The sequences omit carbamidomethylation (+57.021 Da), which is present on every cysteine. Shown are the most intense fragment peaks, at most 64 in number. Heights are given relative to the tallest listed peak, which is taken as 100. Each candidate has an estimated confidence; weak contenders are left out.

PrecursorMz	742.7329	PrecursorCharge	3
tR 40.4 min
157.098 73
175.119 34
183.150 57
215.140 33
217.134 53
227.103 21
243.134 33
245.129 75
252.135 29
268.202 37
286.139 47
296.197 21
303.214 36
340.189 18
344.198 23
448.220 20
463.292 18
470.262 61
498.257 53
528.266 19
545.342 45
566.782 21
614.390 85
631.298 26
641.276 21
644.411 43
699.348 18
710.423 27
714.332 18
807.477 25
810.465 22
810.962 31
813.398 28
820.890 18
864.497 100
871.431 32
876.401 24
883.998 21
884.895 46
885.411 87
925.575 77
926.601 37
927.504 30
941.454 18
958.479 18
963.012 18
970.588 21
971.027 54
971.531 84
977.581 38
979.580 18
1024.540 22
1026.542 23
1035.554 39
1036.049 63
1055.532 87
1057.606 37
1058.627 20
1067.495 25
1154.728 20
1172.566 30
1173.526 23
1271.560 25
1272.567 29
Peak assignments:
- 157.098: b1
- 286.139: b2
- 340.189: int PEI
- 463.292: y8^2+
- 470.262: int EILN
- 710.423: y12^2+
- 810.465: y14^2+
- 810.962: y14^2+ 13C
- 820.890: b14^2+
- 883.998: y15^2+
- 925.575: y8
- 927.504: y16^2+
- 971.027: y17^2+
- 971.531: y17^2+ 13C
- 1026.542: y18-18^2+
- 1035.554: y18^2+
- 1036.049: y18^2+ 13C
- 1154.728: y10
- 1173.526: b10
Candidate sequences:
1) (+43.01)-IESSFAEHQTKPEILNLVK	0.80
Neutral mass: 2225.177 Da

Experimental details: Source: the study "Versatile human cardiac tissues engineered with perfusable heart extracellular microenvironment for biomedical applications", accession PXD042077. Sample species: Sus scrofa domesticus. The sample: material: decellularized heart extracellular matrix hydrogel. The peptides come from proteins digested with trypsin. Fragmentation: HCD; instrument: Q Exactive HF.